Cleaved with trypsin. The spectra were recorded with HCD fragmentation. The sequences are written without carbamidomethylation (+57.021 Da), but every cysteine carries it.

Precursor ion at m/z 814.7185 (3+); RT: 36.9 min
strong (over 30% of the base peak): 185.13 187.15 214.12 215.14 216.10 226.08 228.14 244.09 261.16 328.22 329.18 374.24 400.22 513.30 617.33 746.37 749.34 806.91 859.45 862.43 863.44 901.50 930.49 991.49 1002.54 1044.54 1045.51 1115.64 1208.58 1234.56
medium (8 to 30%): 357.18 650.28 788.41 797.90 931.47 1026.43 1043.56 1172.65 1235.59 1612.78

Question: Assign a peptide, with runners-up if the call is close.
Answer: KNEYDVLENEYDALENELNK (prob. 0.99)

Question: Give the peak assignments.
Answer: y9 1045.51 | y6 746.37 | b6 749.34 | y8 930.49 | y2 261.16 | b7 M+1 863.44 | y5 617.33 | b8 991.49 | b7 862.43 | b10 1234.56 | y3 374.24 | y7 859.45 | y10 1208.58 | b17-NH3²⁺ 1026.43 | LEN internal 357.18 | b5 650.28